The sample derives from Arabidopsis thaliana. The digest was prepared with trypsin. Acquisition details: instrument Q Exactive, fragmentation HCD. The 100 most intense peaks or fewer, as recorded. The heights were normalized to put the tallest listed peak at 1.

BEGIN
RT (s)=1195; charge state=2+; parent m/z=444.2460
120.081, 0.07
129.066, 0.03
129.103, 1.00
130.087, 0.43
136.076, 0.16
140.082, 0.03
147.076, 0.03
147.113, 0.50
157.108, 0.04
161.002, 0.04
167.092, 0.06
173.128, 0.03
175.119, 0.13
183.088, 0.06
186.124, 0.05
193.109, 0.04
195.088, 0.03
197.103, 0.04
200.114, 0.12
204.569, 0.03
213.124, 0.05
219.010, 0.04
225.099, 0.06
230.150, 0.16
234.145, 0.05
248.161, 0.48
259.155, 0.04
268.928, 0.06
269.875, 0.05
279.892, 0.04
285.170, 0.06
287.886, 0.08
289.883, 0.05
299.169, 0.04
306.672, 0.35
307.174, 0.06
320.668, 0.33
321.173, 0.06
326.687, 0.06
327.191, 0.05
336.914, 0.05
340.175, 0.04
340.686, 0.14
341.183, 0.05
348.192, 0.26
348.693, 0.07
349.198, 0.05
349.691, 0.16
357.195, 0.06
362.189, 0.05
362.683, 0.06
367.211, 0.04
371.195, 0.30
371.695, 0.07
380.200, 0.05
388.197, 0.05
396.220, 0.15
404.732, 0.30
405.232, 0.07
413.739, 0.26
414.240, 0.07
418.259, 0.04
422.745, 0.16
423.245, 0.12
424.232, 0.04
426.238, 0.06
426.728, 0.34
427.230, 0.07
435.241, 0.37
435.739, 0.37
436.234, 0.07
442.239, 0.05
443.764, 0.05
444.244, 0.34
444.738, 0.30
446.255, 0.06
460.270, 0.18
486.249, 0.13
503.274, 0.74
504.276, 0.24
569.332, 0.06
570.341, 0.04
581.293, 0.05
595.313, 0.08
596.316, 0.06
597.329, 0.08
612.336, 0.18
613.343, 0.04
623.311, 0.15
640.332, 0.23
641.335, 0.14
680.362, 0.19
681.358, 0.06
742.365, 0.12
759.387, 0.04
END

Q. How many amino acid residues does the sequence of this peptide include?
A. A total of 7 residues.

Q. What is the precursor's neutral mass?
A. In daltons, 886.477, from (m/z − 1.00728) × 2.

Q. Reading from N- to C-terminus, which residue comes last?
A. Lysine, K.

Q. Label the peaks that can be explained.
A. imm(F) at 120.08, y1-18 at 129.10, y1-17 at 130.09, y1 at 147.11, internal GH-28 at 167.09, internal GH at 195.09, b1 at 200.11, y2-18 at 230.15, y2 at 248.16, b5(2+) at 320.67, b5(2+)+i at 321.17, b6-18(2+) at 362.19, b6-17(2+) at 362.68, y3-18 at 367.21, b6(2+) at 371.20, b6(2+)+i at 371.70, a3 at 418.26, y4-18 at 424.23, precursor-18(2+) at 435.24, precursor-18(2+)+i at 435.74, y4 at 442.24, precursor(2+) at 444.24, b3 at 446.26, b4-17 at 486.25, b4 at 503.27, b4+i at 504.28, a5 at 612.34, a5+i at 613.34, b5-17 at 623.31, b5 at 640.33, b5+i at 641.34

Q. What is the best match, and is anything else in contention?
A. [Carbamyl]-RFVGHTK, probability 90%

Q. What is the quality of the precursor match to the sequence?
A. Calculated m/z: 444.2459; error: +0.1 ppm.

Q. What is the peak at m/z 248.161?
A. m/z 248.161 corresponds to y2, i.e. the last 2 residues (TK), charge 1+.

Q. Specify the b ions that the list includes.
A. b1, b3, b4, b5 and b6.